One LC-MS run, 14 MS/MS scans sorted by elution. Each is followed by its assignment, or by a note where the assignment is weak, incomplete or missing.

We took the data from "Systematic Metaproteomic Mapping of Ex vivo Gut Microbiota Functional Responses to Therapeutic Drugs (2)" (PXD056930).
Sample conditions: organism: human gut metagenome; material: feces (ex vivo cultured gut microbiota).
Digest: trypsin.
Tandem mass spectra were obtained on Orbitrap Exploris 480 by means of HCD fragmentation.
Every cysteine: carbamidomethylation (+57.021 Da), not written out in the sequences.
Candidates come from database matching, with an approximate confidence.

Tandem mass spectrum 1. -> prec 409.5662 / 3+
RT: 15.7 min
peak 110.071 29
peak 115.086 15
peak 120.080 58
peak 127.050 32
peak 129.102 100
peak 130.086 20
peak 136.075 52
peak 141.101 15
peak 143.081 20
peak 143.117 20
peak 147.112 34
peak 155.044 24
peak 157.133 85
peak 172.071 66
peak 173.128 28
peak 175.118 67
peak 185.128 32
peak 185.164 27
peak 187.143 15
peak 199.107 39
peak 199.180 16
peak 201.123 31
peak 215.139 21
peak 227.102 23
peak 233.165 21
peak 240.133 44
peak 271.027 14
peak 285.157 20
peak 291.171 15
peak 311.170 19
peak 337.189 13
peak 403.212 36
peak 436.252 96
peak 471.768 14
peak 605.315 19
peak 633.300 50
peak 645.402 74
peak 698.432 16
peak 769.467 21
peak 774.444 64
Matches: no reliable match

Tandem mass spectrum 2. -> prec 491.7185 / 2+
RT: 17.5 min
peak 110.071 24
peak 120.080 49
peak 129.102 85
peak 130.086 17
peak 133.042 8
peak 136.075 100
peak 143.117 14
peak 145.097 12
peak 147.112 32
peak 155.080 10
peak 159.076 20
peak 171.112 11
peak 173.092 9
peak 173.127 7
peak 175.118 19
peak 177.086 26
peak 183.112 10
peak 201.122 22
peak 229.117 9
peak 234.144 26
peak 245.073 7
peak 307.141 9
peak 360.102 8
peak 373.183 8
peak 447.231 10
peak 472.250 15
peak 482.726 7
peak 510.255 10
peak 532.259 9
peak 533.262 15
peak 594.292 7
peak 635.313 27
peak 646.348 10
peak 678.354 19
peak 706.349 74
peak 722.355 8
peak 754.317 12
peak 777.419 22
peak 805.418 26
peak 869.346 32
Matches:
1. IDDEFESK, probability 99%
Fragment annotation: 147.112 y1+ | 234.144 y2+ | 510.255 y4+ | 754.317 y6+ | 869.346 y7+ | 229.117 b2+ | 129.102 y1-H2O+ | 130.086 y1-NH3+ | 201.122 a2+ | 360.102 internal DDE | 120.080 imm. F

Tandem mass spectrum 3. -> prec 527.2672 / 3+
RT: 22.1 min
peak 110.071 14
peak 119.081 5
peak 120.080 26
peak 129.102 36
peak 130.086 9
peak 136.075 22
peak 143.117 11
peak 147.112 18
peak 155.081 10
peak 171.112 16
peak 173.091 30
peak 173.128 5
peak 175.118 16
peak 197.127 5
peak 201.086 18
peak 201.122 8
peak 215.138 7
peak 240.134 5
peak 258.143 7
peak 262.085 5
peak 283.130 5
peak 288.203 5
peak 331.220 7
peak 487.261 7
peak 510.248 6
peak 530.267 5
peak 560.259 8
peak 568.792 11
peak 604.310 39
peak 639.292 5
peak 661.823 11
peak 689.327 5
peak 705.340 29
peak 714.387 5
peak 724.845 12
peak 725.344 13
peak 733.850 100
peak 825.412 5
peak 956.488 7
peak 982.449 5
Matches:
1. IGSDAYNQGLSE[Methyl]RR, probability 55%
2. IGSDAYNQGLSER[Methyl]R, probability 15%
3. other, probability 30%
Positional isomers that this scan does not fully resolve.
Fragment annotation (best match): 175.118 y1+ | 331.220 y2+ | 487.261 y8++ | 568.792 y9++ | 604.310 y10++ | 661.823 y11++ | 705.340 y12++ | 733.850 y13++ | 171.112 b2+ | 258.143 b3+ | 714.387 y6-NH3+ | 956.488 y8-NH3+ | 724.845 y13-H2O++ | 240.134 b3-H2O+ | 143.117 a2+ | 173.128 internal LS-CO | 201.122 internal LS | 136.075 imm. Y | 725.344 y13-H2O++ 13C

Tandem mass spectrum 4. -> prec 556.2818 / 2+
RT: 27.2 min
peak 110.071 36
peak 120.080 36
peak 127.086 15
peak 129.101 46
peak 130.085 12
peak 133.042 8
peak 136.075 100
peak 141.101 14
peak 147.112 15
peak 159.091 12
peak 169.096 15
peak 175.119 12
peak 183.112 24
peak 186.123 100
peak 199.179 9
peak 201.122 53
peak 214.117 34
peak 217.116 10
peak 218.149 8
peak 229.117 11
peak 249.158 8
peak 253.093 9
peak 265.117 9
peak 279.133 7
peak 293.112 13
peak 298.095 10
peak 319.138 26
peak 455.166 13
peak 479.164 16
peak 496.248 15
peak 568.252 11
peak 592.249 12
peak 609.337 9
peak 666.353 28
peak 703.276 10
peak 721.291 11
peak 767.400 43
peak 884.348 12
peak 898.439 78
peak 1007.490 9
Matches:
1. NVMTGIYTGR, probability 99%
Fragment annotation: 175.119 y1+ | 496.248 y4+ | 609.337 y5+ | 666.353 y6+ | 767.400 y7+ | 898.439 y8+ | 214.117 b2+ | 186.123 a2+ | 265.117 internal YT | 136.075 imm. Y

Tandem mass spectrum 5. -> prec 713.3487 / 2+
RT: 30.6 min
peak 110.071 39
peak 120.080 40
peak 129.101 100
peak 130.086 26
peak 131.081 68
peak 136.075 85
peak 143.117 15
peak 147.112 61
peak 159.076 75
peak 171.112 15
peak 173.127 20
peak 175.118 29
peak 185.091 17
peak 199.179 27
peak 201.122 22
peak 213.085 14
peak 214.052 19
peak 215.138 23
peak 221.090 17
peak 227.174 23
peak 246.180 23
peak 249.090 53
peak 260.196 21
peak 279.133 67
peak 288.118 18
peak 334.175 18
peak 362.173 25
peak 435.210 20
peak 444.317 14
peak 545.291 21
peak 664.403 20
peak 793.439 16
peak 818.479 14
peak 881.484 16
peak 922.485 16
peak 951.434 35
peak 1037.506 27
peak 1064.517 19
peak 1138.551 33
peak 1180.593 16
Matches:
1. SAETDEEGYALLK, probability 90%
Fragment annotation: 147.112 y1+ | 260.196 y2+ | 444.317 y4+ | 664.403 y6+ | 793.439 y7+ | 922.485 y8+ | 1037.506 y9+ | 1138.551 y10+ | 159.076 b2+ | 288.118 b3+ | 129.101 y1-H2O+ | 130.086 y1-NH3+ | 131.081 a2+ | 136.075 imm. Y

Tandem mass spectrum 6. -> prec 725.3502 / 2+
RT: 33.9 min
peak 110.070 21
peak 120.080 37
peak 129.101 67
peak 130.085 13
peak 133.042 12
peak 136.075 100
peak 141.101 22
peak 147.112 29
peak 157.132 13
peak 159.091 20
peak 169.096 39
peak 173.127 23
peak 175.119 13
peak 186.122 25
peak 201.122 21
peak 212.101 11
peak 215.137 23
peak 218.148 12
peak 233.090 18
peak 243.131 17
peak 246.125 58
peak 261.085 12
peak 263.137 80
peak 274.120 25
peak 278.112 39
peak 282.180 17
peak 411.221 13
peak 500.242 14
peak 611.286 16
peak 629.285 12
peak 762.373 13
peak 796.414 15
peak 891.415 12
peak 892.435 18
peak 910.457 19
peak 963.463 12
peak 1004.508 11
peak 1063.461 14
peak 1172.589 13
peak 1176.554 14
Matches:
1. YNPALEAEGKNPF, probability 90%
Fragment annotation: 263.137 y2+ | 762.373 y7+ | 891.415 y8+ | 1172.589 y11+ | 278.112 b2+ | 261.085 b2-NH3+ | 282.180 internal PAL | 411.221 internal PALE | 120.080 imm. F | 136.075 imm. Y

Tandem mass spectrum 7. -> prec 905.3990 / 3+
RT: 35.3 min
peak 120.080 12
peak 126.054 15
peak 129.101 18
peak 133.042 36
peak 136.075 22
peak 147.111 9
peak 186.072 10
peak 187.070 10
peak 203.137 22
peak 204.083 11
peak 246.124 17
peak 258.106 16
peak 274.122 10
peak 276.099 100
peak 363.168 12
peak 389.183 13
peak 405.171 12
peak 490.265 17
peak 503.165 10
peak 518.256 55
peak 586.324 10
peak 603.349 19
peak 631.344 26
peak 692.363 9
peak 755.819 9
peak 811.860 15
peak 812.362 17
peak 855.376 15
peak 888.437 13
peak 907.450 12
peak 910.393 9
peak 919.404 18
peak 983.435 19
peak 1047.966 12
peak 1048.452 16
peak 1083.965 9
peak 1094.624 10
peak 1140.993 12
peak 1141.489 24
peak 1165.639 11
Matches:
1. DSEGNPTMKPHWEISQQEADACLA, probability 90%
Fragment annotation: 203.137 y2+ | 363.168 y3+ | 503.165 b5+ | 811.860 b14++ | 855.376 b15++ | 919.404 b16++ | 983.435 b17++ | 1047.966 b18++ | 1140.993 b20++ | 910.393 b16-H2O++ | 258.106 internal ADA | 133.042 imm. C(cam) | 812.362 b14++ 13C | 1141.489 b20++ 13C

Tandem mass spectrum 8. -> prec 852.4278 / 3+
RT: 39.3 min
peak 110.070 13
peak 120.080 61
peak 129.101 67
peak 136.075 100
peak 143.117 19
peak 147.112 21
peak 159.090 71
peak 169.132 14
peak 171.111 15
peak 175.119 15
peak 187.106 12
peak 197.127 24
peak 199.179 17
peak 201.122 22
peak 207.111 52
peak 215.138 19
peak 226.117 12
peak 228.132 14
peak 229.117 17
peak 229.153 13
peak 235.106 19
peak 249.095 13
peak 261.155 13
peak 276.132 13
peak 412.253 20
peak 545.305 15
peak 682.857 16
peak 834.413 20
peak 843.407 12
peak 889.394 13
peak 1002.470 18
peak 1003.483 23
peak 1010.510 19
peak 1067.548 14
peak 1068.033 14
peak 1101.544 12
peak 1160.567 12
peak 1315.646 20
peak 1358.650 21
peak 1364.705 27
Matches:
1. AYWDDGAQVLAPHDKGIIDEVNK picked at isotope +1, probability 60%
2. other, probability 40%
Fragment annotation: 147.112 y1+ | 261.155 y2+ | 1364.705 y12+ | 682.857 y12++ | 1067.548 y20++ | 1160.567 y21++ | 235.106 b2+ | 129.101 y1-H2O+ | 207.111 a2+ | 412.253 internal AQVL | 110.070 imm. H | 136.075 imm. Y | 159.090 imm. W

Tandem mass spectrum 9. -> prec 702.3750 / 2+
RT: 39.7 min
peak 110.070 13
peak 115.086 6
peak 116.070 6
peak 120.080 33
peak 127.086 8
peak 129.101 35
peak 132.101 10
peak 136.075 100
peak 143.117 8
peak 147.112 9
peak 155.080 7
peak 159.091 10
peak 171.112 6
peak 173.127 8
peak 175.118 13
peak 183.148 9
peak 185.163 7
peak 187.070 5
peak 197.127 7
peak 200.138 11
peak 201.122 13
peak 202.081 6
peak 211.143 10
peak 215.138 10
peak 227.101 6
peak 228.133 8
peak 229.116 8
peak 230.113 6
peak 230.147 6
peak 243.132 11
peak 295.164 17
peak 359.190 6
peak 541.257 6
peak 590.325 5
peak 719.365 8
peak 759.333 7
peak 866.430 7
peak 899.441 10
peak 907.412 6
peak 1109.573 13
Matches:
1. TKEPGSLGEPLYL, probability 75%
2. other, probability 25%
Fragment annotation: 132.101 y1+ | 295.164 y2+ | 230.147 b2+ | 359.190 b3+ | 899.441 b9+ | 1109.573 b11+ | 541.257 internal PGSLGE | 136.075 imm. Y

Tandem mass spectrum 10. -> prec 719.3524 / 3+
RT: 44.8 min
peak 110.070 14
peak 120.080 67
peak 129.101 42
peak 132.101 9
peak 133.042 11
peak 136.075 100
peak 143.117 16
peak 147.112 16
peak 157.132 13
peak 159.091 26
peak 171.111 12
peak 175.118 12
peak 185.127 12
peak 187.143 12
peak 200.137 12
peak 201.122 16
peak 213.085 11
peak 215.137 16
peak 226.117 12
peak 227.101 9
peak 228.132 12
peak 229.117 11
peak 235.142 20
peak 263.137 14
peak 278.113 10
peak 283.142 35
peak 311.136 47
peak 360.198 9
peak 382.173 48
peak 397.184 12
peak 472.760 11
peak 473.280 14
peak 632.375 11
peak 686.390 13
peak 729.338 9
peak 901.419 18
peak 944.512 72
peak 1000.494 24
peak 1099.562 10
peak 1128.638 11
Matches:
1. CGGSLIAPDWVVTAGHCISR, probability 85%
2. other, probability 15%
Fragment annotation: 175.118 y1+ | 729.338 y6+ | 901.419 y8+ | 1000.494 y9+ | 1099.562 y10+ | 133.042 a1+ | 110.070 imm. H | 159.091 imm. W

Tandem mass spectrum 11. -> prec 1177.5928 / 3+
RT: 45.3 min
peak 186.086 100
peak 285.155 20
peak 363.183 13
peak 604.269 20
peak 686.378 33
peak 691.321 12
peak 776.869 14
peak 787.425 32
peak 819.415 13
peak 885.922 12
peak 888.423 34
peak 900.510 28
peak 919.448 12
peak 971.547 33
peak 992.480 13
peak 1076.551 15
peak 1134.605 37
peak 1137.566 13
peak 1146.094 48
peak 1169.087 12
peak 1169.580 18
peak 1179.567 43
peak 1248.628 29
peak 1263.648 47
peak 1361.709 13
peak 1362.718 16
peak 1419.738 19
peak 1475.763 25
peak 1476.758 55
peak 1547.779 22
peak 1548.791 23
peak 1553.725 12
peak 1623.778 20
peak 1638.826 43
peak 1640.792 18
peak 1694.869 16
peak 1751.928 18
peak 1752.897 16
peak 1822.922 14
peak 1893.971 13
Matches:
1. SNVPGGVSTKDHDTGVSPVFAGGVEYAITPEIATR picked at isotope +2, probability 70%
2. SN[Deamidated]VPGGVSTKDHDTGVSPVFAGGVEYAITPEIATR picked at isotope +1, probability 15%
Deamidation and a 13C precursor both add about 1 Da.
Fragment annotation (best match): 686.378 y6+ | 787.425 y7+ | 900.510 y8+ | 971.547 y9+ | 1134.605 y10+ | 1263.648 y11+ | 1362.718 y12+ | 1419.738 y13+ | 1476.758 y14+ | 1694.869 y16+ | 1179.567 b12+ | 186.086 internal AGG | 285.155 internal AGGV

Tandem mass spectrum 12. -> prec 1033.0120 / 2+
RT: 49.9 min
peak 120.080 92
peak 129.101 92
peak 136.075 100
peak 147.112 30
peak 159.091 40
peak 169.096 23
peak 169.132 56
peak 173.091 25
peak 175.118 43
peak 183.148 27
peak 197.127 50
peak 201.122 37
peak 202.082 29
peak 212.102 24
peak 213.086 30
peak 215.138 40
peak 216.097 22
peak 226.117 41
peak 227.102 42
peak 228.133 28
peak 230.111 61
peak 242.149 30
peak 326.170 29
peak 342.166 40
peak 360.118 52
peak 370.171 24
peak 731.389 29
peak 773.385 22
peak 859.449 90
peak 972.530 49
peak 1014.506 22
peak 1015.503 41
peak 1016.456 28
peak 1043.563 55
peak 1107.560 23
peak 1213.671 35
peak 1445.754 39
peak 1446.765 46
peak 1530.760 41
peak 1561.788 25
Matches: no peptide assigned

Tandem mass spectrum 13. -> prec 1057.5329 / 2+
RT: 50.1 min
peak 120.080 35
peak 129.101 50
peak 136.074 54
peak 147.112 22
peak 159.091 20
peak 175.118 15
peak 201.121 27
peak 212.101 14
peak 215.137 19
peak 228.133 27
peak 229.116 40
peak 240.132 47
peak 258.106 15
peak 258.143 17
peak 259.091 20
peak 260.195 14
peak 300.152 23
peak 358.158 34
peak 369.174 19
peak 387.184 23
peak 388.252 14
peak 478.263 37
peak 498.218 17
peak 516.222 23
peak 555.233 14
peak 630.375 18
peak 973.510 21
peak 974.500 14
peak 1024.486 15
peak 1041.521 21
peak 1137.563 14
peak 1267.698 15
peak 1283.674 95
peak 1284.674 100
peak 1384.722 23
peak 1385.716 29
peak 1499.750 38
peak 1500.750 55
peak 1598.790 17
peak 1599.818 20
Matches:
1. GTVEEVDTPNVDEVLEQIK, probability 99%
Fragment annotation: 147.112 y1+ | 260.195 y2+ | 388.252 y3+ | 630.375 y5+ | 973.510 y8+ | 1283.674 y11+ | 1384.722 y12+ | 1499.750 y13+ | 258.143 b3+ | 387.184 b4+ | 516.222 b5+ | 129.101 y1-H2O+ | 240.132 b3-H2O+ | 369.174 b4-H2O+ | 498.218 b5-H2O+ | 358.158 internal VEE | 555.233 internal PNVDE | 1284.674 y11+ 13C | 1385.716 y12+ 13C | 1500.750 y13+ 13C

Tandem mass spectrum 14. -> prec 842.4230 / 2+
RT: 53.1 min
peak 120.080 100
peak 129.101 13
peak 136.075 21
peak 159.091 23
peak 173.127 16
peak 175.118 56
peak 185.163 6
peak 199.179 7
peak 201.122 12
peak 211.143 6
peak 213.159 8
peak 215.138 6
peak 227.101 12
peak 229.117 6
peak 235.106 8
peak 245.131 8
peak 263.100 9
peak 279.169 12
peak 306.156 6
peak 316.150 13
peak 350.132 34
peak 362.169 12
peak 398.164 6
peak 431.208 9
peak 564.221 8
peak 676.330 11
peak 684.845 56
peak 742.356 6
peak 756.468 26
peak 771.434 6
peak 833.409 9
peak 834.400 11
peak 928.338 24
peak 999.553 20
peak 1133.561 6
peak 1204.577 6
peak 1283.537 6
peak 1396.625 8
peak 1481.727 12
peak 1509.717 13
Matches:
1. SLDFAEAGDNIGALLR with a sodium ion in place of a proton (+21.982 Da); the site is not settled, probability 40%
2. other, probability 60%
Fragment annotation: 175.118 y1+ | 756.468 y7+ | 999.553 y10+ | 684.845 y13++ | 742.356 y14++ | 201.122 b2+ | 316.150 b3+ | 1283.537 b13+ | 1396.625 b14+ | 1509.717 b15+ | 1204.577 y12-NH3+ | 676.330 y13-NH3++ | 173.127 a2+ | 833.409 precursor-H2O++ | 229.117 internal LD | 235.106 internal DF-CO | 263.100 internal DF | 120.080 imm. F